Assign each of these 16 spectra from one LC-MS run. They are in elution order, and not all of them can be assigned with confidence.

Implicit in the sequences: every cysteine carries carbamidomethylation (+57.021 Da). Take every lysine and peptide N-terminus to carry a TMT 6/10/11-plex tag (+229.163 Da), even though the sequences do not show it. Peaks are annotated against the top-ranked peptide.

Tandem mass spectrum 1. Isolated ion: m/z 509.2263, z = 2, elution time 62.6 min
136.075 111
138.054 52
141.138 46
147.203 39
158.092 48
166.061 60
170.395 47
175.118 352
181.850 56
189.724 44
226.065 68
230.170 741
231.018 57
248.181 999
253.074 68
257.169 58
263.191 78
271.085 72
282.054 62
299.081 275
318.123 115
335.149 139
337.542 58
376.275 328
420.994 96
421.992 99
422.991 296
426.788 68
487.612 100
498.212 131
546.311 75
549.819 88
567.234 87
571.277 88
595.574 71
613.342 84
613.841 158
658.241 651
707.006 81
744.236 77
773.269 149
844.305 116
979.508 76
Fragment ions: no ion series assigned
Rank 1: unknown

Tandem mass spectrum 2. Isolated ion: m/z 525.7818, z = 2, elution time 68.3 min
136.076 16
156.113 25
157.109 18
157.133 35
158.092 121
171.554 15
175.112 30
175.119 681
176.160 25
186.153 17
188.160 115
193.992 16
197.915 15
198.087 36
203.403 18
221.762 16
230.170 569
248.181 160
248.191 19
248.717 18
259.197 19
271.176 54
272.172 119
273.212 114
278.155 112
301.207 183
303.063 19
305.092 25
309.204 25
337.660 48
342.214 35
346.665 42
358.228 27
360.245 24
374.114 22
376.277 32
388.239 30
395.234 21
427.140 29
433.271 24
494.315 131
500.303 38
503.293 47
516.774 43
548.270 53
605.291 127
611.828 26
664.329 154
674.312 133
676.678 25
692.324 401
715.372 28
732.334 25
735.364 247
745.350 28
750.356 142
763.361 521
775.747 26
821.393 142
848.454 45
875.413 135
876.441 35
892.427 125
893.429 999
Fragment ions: 175.119 y1 +R, 503.293 y5, 750.356 y7 +SC, 301.207 b1 +A, 388.239 b2 +S, 548.270 b3 +C, 605.291 b4 +G, 692.324 b5 +S, 763.361 b6 +A, 876.441 b7 +L, 157.109 y1-H2O, 158.092 y1-NH3, 271.176 y2-NH3, 342.214 y3-NH3, 674.312 b5-H2O, 745.350 b6-H2O, 273.212 a1, 360.245 a2, 664.329 a5, 735.364 a6, 848.454 a7, 516.774 precursor-H2O²⁺, 305.092 internal-SCG, 230.170 whole tag
Rank 1: ASCGSALR - 90%
Mods: only the fixed ones
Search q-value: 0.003
Order taken from the database: none

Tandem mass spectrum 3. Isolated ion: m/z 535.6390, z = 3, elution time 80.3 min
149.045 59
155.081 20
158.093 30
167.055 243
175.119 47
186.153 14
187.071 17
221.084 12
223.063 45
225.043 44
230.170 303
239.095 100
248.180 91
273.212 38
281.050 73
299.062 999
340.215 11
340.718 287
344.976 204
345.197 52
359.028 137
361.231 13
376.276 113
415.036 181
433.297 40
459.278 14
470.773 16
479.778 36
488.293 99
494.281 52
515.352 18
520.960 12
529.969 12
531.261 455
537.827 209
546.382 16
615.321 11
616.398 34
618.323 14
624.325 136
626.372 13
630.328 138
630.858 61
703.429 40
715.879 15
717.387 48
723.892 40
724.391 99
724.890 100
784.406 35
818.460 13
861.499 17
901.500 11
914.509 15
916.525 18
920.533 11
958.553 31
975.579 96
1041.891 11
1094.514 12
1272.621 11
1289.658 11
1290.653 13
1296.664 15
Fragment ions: 376.276 y1 +K, 975.579 y7, 488.293 y7²⁺, 537.827 y8²⁺ +V, 630.858 y10²⁺ +AD, 345.197 b1 +D, 531.261 b3 +AD, 630.328 b4 +V, 784.406 b6 +PG, 615.321 b10²⁺, 515.352 y2-NH3, 616.398 y3-NH3, 703.429 y4-NH3, 861.499 y6-NH3, 958.553 y7-NH3, 479.778 y7-NH3²⁺, 230.170 whole tag
Rank 1: DADVPGTSTRK - 80%

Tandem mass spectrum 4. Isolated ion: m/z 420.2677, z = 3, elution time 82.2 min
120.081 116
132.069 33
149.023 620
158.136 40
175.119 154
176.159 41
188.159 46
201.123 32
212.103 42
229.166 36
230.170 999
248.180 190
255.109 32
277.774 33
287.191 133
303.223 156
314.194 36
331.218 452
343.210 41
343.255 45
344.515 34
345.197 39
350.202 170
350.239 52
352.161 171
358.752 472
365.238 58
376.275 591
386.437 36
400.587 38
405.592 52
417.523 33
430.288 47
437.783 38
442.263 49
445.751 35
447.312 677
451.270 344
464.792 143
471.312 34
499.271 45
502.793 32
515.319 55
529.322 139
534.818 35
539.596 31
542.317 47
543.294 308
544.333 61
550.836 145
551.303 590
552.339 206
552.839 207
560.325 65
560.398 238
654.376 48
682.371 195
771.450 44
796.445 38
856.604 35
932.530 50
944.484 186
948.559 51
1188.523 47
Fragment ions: 376.275 y1 +K, 447.312 y2 +A, 560.398 y3 +L, 358.752 y4²⁺ +R, 464.792 y6²⁺ +PD, 331.218 b1 +T, 543.294 b3 +PD, 350.202 b4²⁺ +R, 442.263 b6²⁺ +LA, 430.288 y2-NH3, 350.239 y4-NH3²⁺, 682.371 b4-NH3, 303.223 a1, 230.170 whole tag
Rank 1: TPDRLAK - 80%

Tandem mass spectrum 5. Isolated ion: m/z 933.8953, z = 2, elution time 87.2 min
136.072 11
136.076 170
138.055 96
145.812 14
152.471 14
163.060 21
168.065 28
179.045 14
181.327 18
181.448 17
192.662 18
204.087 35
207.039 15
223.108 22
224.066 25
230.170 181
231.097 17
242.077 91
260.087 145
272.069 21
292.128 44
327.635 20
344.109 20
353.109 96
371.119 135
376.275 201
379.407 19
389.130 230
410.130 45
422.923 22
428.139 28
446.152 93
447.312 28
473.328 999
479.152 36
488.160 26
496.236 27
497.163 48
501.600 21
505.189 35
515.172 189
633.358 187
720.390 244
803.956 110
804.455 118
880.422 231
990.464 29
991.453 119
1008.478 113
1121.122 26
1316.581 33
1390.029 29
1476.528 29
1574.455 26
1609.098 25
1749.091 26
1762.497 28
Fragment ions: no ion series assigned
Rank 1: unassigned

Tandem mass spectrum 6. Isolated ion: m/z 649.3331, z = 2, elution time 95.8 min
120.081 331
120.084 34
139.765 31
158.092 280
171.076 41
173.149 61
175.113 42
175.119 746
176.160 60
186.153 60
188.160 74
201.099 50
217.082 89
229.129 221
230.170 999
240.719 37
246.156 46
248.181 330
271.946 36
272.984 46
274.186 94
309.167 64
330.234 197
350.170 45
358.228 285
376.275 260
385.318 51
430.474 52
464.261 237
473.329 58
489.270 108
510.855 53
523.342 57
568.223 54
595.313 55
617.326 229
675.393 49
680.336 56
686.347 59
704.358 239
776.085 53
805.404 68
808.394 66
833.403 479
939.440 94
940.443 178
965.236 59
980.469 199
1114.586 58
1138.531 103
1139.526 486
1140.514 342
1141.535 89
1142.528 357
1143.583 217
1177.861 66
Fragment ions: no ion series assigned
Rank 1: unknown

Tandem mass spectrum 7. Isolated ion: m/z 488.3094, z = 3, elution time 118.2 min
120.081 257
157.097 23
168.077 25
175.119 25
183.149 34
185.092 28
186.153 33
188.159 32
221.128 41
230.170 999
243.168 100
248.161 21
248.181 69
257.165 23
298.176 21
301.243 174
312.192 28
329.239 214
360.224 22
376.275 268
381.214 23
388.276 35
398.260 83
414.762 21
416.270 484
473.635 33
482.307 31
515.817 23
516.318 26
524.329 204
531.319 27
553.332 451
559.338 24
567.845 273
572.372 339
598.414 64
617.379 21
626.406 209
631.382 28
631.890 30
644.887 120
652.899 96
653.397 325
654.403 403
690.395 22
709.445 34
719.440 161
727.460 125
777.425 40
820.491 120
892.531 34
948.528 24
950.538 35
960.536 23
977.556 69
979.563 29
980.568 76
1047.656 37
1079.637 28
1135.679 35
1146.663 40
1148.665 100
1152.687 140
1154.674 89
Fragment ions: 376.275 y1 +K, 1047.656 y7, 524.329 y7²⁺, 567.845 y8²⁺ +S, 329.239 b1 +V, 416.270 b2 +S, 626.406 b4 +PL, 727.460 b5 +T, 572.372 y3-NH3, 719.440 y4-NH3, 360.224 y4-NH3²⁺, 820.491 y5-NH3, 515.817 y7-NH3²⁺, 559.338 y8-NH3²⁺, 398.260 b2-H2O, 709.445 b5-H2O, 301.243 a1, 388.276 a2, 598.414 a4, 482.307 precursor-H2O³⁺, 157.097 internal-SP-CO, 185.092 internal-SP, 298.176 internal-SPL, 312.192 internal-PLT, 120.081 immonium F, 230.170 whole tag, 516.318 y7-NH3²⁺ 13C
Rank 1: VSPLTFGRK - 80%

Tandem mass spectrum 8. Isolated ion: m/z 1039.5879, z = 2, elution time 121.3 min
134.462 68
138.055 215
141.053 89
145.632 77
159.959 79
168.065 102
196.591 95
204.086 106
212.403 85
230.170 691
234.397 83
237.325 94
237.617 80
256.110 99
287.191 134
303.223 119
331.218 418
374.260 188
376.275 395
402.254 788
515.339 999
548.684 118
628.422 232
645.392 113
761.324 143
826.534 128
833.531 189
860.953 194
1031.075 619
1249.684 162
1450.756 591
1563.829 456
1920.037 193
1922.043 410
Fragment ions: 376.275 y1 +K, 833.531 y5, 1249.684 y9, 1450.756 y11 +NS, 1563.829 y12 +I, 331.218 b1 +T, 402.254 b2 +A, 515.339 b3 +L, 628.422 b4 +I, 303.223 a1, 374.260 a2, 1031.075 precursor-NH3²⁺, 230.170 whole tag
Rank 1: TALINSTGEEVAMRK - 99%
Mods: only the fixed ones
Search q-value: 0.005
Protein: Prelamin-A/C (LMNA, P02545)
Protein positions: 528-542
Order taken from the database: N5-S6, T7-E10, V11-R14

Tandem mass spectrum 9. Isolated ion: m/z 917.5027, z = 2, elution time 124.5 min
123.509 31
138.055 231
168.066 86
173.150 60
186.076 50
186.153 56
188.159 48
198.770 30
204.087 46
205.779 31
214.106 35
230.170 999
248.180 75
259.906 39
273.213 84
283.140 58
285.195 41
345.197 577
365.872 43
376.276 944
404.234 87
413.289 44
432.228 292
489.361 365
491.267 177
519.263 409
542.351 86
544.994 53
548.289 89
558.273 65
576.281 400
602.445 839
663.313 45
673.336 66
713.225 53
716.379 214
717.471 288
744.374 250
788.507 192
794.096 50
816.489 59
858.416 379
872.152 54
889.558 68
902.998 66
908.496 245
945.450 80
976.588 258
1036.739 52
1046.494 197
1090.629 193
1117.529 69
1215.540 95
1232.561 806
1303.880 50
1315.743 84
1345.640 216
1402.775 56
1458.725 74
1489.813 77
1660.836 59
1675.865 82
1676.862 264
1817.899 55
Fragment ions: 376.276 y1 +K, 489.361 y2 +L, 602.445 y3 +L, 717.471 y4 +D, 788.507 y5 +A, 889.558 y6 +T, 976.588 y7 +S, 1090.629 y8 +N, 1315.743 y11 +GPA, 1402.775 y12 +S, 1489.813 y13 +S, 345.197 b1 +D, 432.228 b2 +S, 519.263 b3 +S, 576.281 b4 +G, 673.336 b5 +P, 744.374 b6 +A, 858.416 b7 +N, 945.450 b8 +S, 1046.494 b9 +T, 1117.529 b10 +A, 1232.561 b11 +D, 1345.640 b12 +L, 1458.725 b13 +L, 558.273 b4-H2O, 1215.540 b11-NH3, 404.234 a2, 491.267 a3, 548.289 a4, 716.379 a6, 908.496 precursor-H2O²⁺, 283.140 internal-PAN, 230.170 whole tag
Rank 1: DSSGPANSTADLLK - 99%
Mods: only the fixed ones
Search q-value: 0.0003
Protein: Tensin-1 (TNS1, Q9HBL0)
Protein positions: 1685-1698
Order taken from the database: none

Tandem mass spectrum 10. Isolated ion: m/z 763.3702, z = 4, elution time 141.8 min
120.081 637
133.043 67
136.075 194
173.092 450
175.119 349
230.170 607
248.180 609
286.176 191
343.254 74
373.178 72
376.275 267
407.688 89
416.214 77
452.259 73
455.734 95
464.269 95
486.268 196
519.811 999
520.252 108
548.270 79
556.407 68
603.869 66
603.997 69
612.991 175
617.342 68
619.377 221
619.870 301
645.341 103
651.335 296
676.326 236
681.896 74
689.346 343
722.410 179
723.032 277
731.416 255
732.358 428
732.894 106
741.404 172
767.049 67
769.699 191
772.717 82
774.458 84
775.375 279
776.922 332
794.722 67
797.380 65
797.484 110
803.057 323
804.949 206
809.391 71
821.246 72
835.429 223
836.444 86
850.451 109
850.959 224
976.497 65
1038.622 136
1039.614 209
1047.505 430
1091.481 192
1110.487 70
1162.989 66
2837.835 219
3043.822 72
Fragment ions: no ion series assigned
Rank 1: not identified

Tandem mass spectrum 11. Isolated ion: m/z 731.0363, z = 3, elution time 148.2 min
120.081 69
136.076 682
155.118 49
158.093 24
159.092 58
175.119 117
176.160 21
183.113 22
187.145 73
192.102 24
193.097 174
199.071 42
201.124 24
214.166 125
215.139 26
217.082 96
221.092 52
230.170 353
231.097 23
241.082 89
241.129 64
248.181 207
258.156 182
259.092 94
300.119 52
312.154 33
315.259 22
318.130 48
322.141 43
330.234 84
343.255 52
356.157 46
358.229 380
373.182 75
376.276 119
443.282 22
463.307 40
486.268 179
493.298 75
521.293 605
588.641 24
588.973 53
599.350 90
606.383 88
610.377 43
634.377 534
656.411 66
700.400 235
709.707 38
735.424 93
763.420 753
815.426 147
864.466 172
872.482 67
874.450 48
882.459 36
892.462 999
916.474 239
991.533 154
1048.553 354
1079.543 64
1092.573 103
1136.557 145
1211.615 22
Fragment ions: 175.119 y1 +R, 358.229 b1 +Q, 521.293 b2 +Y, 634.377 b3 +L, 763.420 b4 +E, 892.462 b5 +E, 991.533 b6 +V, 1048.553 b7 +G, 1211.615 b8 +Y, 158.093 y1-NH3, 258.156 y2-CH4SO, 373.182 y3-CH4SO, 486.268 y4-CH4SO, 599.350 y5-CH4SO, 700.400 y6-CH4SO, 815.426 y7-CH4SO, 916.474 y8-CH4SO, 1079.543 y9-CH4SO, 1136.557 y10-CH4SO, 874.450 b5-H2O, 330.234 a1, 493.298 a2, 606.383 a3, 735.424 a4, 864.466 a5, 187.145 internal-TI-CO, 193.097 internal-GY-CO, 199.071 internal-TD-H2O, 215.139 internal-TI, 217.082 internal-TD, 221.092 internal-GY, 231.097 internal-EE-CO, 241.082 internal-EE-H2O, 259.092 internal-EE, 300.119 internal-TDT-H2O, 318.130 internal-TDT, 322.141 internal-GYT, 136.076 immonium Y, 230.170 whole tag
Rank 1: QYLEEVGYTDTILDM(+15.99)R - 55%

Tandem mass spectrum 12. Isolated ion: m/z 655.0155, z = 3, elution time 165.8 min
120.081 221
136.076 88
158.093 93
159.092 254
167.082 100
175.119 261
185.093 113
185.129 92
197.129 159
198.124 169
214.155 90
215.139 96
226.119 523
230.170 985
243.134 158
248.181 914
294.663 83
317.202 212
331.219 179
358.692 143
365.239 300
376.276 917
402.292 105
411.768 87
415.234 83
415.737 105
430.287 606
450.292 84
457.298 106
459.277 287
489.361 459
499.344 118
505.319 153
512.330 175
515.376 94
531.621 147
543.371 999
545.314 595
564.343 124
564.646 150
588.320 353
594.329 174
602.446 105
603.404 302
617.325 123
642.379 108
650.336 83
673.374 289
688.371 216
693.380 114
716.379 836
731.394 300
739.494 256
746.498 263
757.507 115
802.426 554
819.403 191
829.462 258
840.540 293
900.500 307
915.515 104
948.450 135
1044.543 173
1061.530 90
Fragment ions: no ion series assigned
Rank 1: unknown

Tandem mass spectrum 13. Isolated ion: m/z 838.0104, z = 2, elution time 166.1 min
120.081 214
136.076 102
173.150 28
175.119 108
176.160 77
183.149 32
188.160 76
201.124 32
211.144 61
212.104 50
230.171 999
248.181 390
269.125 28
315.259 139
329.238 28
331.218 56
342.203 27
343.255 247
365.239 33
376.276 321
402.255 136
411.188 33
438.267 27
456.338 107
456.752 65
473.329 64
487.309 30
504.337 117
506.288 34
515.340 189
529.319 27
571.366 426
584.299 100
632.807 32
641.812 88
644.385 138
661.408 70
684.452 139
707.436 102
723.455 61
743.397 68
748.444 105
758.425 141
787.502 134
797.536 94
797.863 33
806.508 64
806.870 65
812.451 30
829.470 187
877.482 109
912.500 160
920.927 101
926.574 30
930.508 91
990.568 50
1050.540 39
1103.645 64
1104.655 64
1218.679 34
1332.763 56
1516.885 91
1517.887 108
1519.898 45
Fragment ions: no ion series assigned
Rank 1: unassigned

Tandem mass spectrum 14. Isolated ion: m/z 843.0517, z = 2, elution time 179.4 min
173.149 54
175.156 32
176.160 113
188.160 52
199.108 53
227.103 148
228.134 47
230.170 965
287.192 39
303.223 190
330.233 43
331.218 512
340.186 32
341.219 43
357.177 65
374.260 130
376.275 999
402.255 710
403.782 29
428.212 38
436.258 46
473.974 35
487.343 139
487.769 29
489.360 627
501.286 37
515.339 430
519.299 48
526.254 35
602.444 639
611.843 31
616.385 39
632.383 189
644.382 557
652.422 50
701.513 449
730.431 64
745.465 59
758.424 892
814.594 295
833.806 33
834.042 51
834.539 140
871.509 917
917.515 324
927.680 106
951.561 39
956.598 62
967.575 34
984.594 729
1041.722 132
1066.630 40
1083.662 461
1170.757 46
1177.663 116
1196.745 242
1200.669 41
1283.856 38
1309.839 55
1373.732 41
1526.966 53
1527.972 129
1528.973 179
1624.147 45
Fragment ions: 376.275 y1 +K, 489.360 y2 +L, 602.444 y3 +L, 701.513 y4 +V, 814.594 y5 +I, 927.680 y6 +L, 1041.722 y7 +N, 1170.757 y8 +E, 1283.856 y9 +L, 331.218 b1 +T, 402.255 b2 +A, 515.339 b3 +L, 644.382 b4 +E, 758.424 b5 +N, 871.509 b6 +L, 984.594 b7 +I, 1083.662 b8 +V, 1196.745 b9 +L, 1309.839 b10 +L, 967.575 b7-NH3, 1066.630 b8-NH3, 303.223 a1, 374.260 a2, 487.343 a3, 616.385 a4, 730.431 a5, 956.598 a7, 834.042 precursor-H2O²⁺, 834.539 precursor-NH3²⁺, 228.134 internal-NL, 341.219 internal-NLI, 357.177 internal-LEN, 428.212 internal-ALEN, 230.170 whole tag
Rank 1: TALENLIVLLK - 99%
Mods: only the fixed ones
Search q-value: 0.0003
Protein: E3 ubiquitin-protein ligase HECTD1 (HECTD1, Q9ULT8)
Protein positions: 891-901
Order taken from the database: none

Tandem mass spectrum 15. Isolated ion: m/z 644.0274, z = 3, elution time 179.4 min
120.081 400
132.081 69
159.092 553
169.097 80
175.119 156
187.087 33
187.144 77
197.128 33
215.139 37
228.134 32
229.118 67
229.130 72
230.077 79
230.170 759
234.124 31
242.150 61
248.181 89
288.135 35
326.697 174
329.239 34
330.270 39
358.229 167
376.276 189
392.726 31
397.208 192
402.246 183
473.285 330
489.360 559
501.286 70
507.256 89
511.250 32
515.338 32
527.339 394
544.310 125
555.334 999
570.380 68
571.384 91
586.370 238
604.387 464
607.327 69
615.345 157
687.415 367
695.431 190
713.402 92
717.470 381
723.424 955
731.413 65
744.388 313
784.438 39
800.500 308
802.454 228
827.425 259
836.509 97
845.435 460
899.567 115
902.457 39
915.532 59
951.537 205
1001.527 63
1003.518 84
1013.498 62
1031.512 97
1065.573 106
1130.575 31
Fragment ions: 175.119 y1 +R, 402.246 y4 +GVA, 473.285 y5 +A, 586.370 y6 +L, 687.415 y7 +T, 800.500 y8 +L, 899.567 y9 +V, 358.229 b1 +Q, 544.310 b2 +W, 615.345 b3 +A, 744.388 b4 +E, 845.435 b5 +T, 1031.512 b6 +W, 1130.575 b7 +V, 229.130 y2-NH3, 827.425 b5-H2O, 1013.498 b6-H2O, 1003.518 a6, 228.134 internal-AGV, 242.150 internal-LAG, 159.092 immonium W, 230.170 whole tag
Rank 1: QWAETWVLTLAGVAR - 99%
Mods: only the fixed ones
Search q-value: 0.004
Protein: Protein MON2 homolog (MON2, Q7Z3U7)
Protein positions: 1110-1124
Order taken from the database: G12-A14

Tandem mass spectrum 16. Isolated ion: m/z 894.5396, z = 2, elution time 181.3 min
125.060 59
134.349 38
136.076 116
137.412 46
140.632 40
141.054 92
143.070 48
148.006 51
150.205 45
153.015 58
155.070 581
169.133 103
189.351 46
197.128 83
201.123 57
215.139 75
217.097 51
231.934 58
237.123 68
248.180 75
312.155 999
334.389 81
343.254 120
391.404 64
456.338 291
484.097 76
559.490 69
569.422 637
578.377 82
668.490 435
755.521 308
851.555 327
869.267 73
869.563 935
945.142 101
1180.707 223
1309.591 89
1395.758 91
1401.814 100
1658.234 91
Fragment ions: no ion series assigned
Rank 1: unassigned

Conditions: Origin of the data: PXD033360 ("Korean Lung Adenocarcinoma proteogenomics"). In terms of species, the sample is from Homo sapiens. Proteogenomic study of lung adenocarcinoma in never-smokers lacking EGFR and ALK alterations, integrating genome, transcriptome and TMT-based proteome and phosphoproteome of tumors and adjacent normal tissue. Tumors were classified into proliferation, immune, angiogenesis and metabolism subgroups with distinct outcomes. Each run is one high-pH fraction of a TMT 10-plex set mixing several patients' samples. Experimental condition: material: lung tissue; clinical group: never-smoker lung adenocarcinoma without EGFR or ALK alteration; extract: tryptic peptides, high-pH reversed-phase fraction, global proteome; fraction: 5. Cleaved with trypsin. MS/MS on Q Exactive, fragmentation by HCD.